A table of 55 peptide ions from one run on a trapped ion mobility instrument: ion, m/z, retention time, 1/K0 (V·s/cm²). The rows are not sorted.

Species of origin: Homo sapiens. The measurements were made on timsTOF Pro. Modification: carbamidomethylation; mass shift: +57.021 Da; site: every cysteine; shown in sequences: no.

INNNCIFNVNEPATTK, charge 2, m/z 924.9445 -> 1/K0 1.142, RT 51.3 min
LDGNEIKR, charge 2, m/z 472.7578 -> 1/K0 0.835, RT 16.1 min
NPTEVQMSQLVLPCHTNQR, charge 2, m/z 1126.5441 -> 1/K0 1.300, RT 54.8 min
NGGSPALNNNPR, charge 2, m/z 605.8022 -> 1/K0 0.920, RT 18.4 min
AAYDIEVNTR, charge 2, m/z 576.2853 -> 1/K0 0.908, RT 39.2 min
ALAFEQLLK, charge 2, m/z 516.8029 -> 1/K0 0.858, RT 71.7 min
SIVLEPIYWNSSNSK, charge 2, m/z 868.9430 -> 1/K0 1.097, RT 73.0 min
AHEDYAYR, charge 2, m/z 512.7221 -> 1/K0 0.856, RT 12.5 min
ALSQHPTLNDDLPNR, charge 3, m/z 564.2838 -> 1/K0 0.819, RT 38.4 min
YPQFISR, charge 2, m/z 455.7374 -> 1/K0 0.802, RT 41.0 min
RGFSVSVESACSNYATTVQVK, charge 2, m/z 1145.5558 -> 1/K0 1.262, RT 53.7 min
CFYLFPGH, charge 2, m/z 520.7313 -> 1/K0 0.863, RT 67.3 min
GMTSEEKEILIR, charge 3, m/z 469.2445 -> 1/K0 0.788, RT 40.6 min
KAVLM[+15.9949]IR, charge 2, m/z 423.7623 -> 1/K0 0.837, RT 21.8 min
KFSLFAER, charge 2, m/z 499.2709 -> 1/K0 0.868, RT 41.9 min
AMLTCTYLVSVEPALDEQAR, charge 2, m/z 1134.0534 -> 1/K0 1.258, RT 80.4 min
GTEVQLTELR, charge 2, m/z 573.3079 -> 1/K0 0.907, RT 45.2 min
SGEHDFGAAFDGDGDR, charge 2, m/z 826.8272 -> 1/K0 1.022, RT 38.5 min
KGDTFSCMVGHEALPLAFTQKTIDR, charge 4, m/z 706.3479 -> 1/K0 0.990, RT 66.7 min
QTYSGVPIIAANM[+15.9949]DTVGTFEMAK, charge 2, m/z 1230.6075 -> 1/K0 1.306, RT 77.8 min
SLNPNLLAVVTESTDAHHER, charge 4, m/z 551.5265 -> 1/K0 0.842, RT 65.1 min
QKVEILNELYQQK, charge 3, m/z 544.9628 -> 1/K0 0.830, RT 53.2 min
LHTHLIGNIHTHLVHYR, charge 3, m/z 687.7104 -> 1/K0 0.963, RT 33.0 min
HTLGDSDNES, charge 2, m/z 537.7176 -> 1/K0 0.841, RT 10.4 min
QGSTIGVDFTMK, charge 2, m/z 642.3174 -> 1/K0 0.941, RT 55.6 min
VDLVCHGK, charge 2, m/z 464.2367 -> 1/K0 0.816, RT 17.6 min
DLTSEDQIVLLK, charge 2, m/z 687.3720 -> 1/K0 0.994, RT 70.2 min
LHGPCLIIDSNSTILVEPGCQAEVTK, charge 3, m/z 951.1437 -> 1/K0 1.076, RT 72.5 min
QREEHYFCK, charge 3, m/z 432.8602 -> 1/K0 0.775, RT 13.5 min
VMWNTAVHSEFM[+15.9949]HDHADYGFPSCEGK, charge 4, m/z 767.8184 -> 1/K0 0.940, RT 54.5 min
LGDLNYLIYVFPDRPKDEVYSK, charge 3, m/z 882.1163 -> 1/K0 1.002, RT 82.4 min
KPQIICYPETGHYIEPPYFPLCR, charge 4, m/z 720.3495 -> 1/K0 0.985, RT 73.4 min
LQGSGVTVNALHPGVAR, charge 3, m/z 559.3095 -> 1/K0 0.847, RT 41.5 min
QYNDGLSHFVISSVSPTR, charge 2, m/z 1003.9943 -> 1/K0 1.172, RT 63.0 min
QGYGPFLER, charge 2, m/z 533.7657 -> 1/K0 0.876, RT 46.8 min
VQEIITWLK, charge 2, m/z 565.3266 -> 1/K0 0.904, RT 69.3 min
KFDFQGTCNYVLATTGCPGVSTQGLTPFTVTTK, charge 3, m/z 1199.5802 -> 1/K0 1.160, RT 85.1 min
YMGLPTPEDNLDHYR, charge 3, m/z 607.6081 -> 1/K0 0.890, RT 59.8 min
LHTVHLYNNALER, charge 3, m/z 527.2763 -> 1/K0 0.830, RT 34.8 min
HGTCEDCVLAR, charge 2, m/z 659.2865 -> 1/K0 0.964, RT 22.2 min
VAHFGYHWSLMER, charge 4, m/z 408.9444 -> 1/K0 0.774, RT 50.6 min
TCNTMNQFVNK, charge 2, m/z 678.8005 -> 1/K0 0.969, RT 33.5 min
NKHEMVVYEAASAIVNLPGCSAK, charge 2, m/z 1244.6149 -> 1/K0 1.326, RT 68.1 min
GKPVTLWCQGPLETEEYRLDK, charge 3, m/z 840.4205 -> 1/K0 1.041, RT 61.6 min
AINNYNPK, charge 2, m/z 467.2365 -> 1/K0 0.834, RT 18.0 min
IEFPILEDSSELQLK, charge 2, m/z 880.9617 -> 1/K0 1.097, RT 90.6 min
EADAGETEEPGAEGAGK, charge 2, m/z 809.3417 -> 1/K0 0.984, RT 22.0 min
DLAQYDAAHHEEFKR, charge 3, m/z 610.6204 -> 1/K0 0.885, RT 29.6 min
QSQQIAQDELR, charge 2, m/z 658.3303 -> 1/K0 0.960, RT 29.6 min
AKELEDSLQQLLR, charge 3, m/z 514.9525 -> 1/K0 0.795, RT 66.3 min
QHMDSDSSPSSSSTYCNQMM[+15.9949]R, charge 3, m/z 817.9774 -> 1/K0 0.913, RT 28.0 min
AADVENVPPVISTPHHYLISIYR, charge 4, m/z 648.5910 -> 1/K0 0.923, RT 69.6 min
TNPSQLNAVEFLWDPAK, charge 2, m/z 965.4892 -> 1/K0 1.161, RT 87.4 min
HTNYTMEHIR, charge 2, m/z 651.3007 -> 1/K0 0.955, RT 19.3 min
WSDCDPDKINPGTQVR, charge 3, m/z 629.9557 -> 1/K0 0.867, RT 39.8 min